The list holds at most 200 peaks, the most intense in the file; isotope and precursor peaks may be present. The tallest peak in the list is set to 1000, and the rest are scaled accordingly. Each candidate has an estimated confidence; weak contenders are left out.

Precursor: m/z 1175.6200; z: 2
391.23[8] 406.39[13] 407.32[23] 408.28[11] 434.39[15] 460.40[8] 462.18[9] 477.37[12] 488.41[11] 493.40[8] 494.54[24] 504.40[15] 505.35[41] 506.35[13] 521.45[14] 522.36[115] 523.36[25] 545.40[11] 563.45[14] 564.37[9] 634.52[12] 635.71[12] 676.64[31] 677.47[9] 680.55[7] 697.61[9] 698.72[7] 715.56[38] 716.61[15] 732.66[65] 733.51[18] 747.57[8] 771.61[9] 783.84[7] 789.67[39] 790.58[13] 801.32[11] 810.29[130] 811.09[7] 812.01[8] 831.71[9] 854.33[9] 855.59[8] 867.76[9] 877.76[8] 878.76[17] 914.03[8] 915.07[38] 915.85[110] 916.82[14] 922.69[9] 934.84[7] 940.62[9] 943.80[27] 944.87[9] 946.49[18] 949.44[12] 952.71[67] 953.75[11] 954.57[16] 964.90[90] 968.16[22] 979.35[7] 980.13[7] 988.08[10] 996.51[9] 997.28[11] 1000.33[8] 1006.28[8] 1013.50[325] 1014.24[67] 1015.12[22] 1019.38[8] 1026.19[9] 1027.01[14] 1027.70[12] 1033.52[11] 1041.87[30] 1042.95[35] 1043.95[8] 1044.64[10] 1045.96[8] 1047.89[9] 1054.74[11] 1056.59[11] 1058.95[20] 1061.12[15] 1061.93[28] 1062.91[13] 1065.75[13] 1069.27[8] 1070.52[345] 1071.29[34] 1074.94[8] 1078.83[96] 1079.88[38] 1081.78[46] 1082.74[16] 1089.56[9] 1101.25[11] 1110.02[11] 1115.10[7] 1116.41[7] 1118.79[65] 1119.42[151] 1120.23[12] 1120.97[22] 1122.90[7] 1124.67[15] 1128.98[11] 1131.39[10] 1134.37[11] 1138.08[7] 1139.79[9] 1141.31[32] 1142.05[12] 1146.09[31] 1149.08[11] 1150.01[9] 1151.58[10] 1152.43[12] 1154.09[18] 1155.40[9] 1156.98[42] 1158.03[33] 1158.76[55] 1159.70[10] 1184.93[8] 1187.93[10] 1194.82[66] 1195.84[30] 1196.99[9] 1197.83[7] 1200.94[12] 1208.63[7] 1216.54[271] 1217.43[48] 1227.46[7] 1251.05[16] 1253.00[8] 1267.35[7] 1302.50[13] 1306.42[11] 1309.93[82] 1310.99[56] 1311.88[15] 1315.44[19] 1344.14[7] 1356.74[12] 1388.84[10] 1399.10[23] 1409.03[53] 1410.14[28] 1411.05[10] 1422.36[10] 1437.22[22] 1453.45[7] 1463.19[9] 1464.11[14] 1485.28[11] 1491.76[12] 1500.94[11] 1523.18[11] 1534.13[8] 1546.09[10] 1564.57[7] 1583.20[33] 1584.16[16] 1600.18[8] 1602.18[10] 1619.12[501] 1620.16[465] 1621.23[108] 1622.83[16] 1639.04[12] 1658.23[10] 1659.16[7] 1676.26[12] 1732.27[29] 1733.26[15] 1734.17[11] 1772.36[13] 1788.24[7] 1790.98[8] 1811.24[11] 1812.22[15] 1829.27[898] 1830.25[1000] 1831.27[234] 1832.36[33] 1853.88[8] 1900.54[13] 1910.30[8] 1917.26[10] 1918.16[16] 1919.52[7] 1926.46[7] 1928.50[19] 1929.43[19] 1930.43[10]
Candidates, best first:
* NPNPVPIPLVDIEYLIESDGR (prob. 0.99)
Modified residues: none; Chemical formula: C106H168N26O34; Monoisotopic mass: 2349.2216 Da; Share of listed intensity explained: 62%; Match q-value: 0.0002; Measured neutral mass: 2349.225 Da
Labelled peaks:
  1830.25 y(16) isotope
  1829.27 y(16)
  1619.12 y(14)
  1620.16 y(14) isotope
  1070.52 y(19)++
  1013.50 y(18)++
  810.29 y(14)++
  522.36 b(5)
  964.90 y(17)++
  1309.93 y(11)
  952.71 y(8)
  1194.82 y(10)
  732.66 b(7)
  1118.79 y(20)++
  1310.99 y(11) isotope
  1409.03 y(12)
  1081.78 y(9)
  1156.98 b(11)
  505.35 b(5)-NH3
  789.67 y(7)
  715.56 b(7)-NH3
  1158.03 b(11) isotope
  676.64 y(6)
  1195.84 y(10) isotope
  1041.87 b(10)
  1732.27 y(15)
  1410.14 y(12) isotope
  523.36 b(5) isotope
  494.54 a(5)
  1399.10 b(13)
  733.51 b(7) isotope
  1082.74 y(9) isotope
  1733.26 y(15) isotope
  716.61 b(7)-NH3 isotope
  506.35 b(5)-NH3 isotope
  790.58 y(7) isotope
  953.75 y(8) isotope
  677.47 y(6) isotope

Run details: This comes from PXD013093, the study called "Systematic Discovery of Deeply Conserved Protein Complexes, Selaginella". Organism(s): Selaginella moellendorffii. Sample conditions: run type: fraction series; material: green tissue; extract: native protein extract, size exclusion chromatography; fraction: SEC fraction 05. The proteins were cleaved with trypsin. Acquisition instrument: Orbitrap Fusion Lumos. Fragment masses are of low resolution, good to about 0.5 m/z.